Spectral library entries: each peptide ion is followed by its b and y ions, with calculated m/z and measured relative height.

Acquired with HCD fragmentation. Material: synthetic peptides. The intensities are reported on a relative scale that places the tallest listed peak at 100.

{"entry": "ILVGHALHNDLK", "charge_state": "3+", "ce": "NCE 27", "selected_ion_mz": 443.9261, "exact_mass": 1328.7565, "moz": [147.113,227.175,260.197,260.666,296.184,313.666,326.244,370.208,375.224,405.727,421.256,474.257,478.277,489.267,502.767,520.324,535.791,552.301,591.361,608.844,626.326,704.445,739.410,810.447,947.506,1004.527,1070.574], "relInt": [13.2,27.1,40.7,0.2,0.4,0.8,0.8,0.2,2.0,0.6,0.5,26.0,8.0,6.7,42.1,0.5,10.9,100.0,3.3,53.1,10.0,0.4,10.0,14.7,1.0,3.9,1.4], "assignment": ["y1","b2","y2","b5 2+","b6 2+","y5 2+","b3","y6 2+","y3","y7 2+","b8 2+","y8 2+","b9 2+","y4","y9 2+","b5","b10 2+","y10 2+","b6","y11 2+","y5","b7","y6","y7","y8","y9","b10"]}

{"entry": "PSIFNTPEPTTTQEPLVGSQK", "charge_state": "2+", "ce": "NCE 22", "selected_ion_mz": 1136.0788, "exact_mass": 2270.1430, "moz": [147.113,298.176,362.203,419.225,445.245,518.293,559.287,660.335,728.430,857.473,886.430,987.494,1044.036,1086.579,1385.727,1543.728,1611.822,1712.870], "relInt": [7.1,7.5,8.5,58.8,7.7,16.0,29.6,59.3,41.1,12.1,40.6,26.7,8.7,15.5,45.8,19.5,100.0,18.0], "assignment": ["y1","b3","y3","y4","b4","y5","b5","b6","y7","y8","b8","y18 2+","y19 2+","y10","y13","b14","y15","y16"]}

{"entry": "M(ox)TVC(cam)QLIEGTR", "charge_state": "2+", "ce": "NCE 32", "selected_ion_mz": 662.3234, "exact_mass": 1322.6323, "moz": [175.119,249.090,333.188,348.159,462.231,575.315,688.399,816.457,976.488,1075.556], "relInt": [46.1,20.2,22.4,25.4,10.1,32.0,23.5,19.0,100.0,20.3], "assignment": ["y1","b2","y3","b3","y4","y5","y6","y7","y8","y9"]}

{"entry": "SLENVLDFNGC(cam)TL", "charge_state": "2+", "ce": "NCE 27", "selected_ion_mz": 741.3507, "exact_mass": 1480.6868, "moz": [132.102,201.123,233.150,330.166,393.180,444.209,543.277,564.245,656.361,711.313,826.340,939.424,1089.521], "relInt": [15.8,36.4,100.0,23.5,27.6,27.4,90.1,17.4,28.1,18.9,19.5,37.3,25.4], "assignment": ["y1","b2","y2","b3","y3","b4","b5","y5","b6","y6","y7","y8","b10"]}

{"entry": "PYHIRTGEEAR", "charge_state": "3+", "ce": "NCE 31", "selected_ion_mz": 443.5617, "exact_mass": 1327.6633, "moz": [175.119,246.156,261.123,334.187,375.199,398.182,409.709,413.222,466.251,477.743,511.266,534.781,542.265,561.263,577.783,616.313,662.310], "relInt": [4.8,13.4,5.6,1.4,2.4,3.2,5.2,0.8,24.7,0.6,0.6,100.0,2.7,1.7,0.8,77.7,2.9], "assignment": ["y1","y2","b2","b5 2+","y3","b3","y7 2+","b7 2+","y8 2+","b8 2+","b4","y9 2+","b9 2+","y5","b10 2+","y10 2+","y6"]}

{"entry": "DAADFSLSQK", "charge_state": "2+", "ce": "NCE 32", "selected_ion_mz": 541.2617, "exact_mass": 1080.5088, "moz": [147.113,187.071,258.108,275.171,355.198,362.203,373.135,475.287,520.204,562.320,607.236,709.388,824.415,895.452,966.489], "relInt": [6.8,100.0,18.0,8.6,2.8,33.7,11.2,13.8,1.5,37.9,0.5,44.2,54.7,52.4,0.4], "assignment": ["y1","b2","b3","y2","y6 2+","y3","b4","y4","b5","y5","b6","y6","y7","y8","y9"]}

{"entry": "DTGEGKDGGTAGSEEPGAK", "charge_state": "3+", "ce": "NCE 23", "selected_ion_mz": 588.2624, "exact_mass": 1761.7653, "moz": [147.113,217.082,274.103,275.171,315.658,359.174,372.224,387.685,403.146,409.170,423.204,459.694,473.727,495.212,501.267,523.723,567.239,588.262,630.309,631.760,652.310,680.821,696.281,703.289,717.341,745.342,760.311,773.853,774.363,808.837,817.332,845.400,918.380,946.448,989.417,1046.438,1175.517], "relInt": [1.0,26.3,1.6,0.4,0.8,4.7,9.6,6.9,6.9,0.4,11.2,10.4,2.0,8.9,6.4,6.7,3.1,22.1,11.6,1.5,0.3,19.3,2.7,0.9,15.3,6.2,1.0,76.0,100.0,0.4,3.9,9.6,12.1,0.3,4.2,1.6,0.8], "assignment": ["y1","b2","b3","y3","y6 2+","y7 2+","y4","y8 2+","b4","b9 2+","y9 2+","b10 2+","y10 2+","b11 2+","y5","b12 2+","b13 2+","b6","y6","b14 2+","y14 2+","y15 2+","b15 2+","b7","y7","y16 2+","b8","y17 2+","y8","b18 2+","b9","y9","b10","y10","b11","b12","y13"]}

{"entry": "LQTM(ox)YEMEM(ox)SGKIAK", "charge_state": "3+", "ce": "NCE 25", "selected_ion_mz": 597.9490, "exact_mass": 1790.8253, "moz": [147.113,218.150,242.150,331.234,343.198,375.713,490.233,505.754,516.350,570.275,603.382,651.807,653.296,725.325,750.418,775.849,782.339,839.878,879.460,1010.501,1139.543,1302.607], "relInt": [10.4,4.2,32.5,1.8,3.0,4.0,1.6,4.9,1.1,3.3,6.6,10.4,1.4,10.2,3.6,100.0,3.5,10.5,3.6,3.2,1.3,3.3], "assignment": ["y1","y2","b2","y3","b3","y7 2+","b4","y9 2+","y5","y10 2+","y6","y11 2+","b5","y12 2+","y7","y13 2+","b6","y14 2+","y8","y9","y10","y11"]}